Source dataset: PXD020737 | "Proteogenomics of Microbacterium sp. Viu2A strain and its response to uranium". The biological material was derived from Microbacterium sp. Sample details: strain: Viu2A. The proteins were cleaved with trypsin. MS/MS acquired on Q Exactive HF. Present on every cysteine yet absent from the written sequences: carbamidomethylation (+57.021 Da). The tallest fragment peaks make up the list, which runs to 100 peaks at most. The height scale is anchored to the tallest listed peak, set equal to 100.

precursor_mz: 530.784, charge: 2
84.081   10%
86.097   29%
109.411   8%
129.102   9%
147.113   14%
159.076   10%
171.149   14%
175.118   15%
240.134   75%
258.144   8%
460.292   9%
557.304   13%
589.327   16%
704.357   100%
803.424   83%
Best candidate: GTVVDETALR [99%]
Mods: none; Calculated monoisotopic mass: 1059.5560 Da; Explained intensity: 84%; Backbone bonds with an ion: 6 of 9; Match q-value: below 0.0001; Residues the ladder does not order: G1-T2, T7-L9
Peak assignments: 86.097: imm(L/I), 159.076: b2+, 175.118: y1+, 240.134: b3-H2O+, 258.144: b3+, 460.292: y4+, 589.327: y5+, 704.357: y6+, 803.424: y7+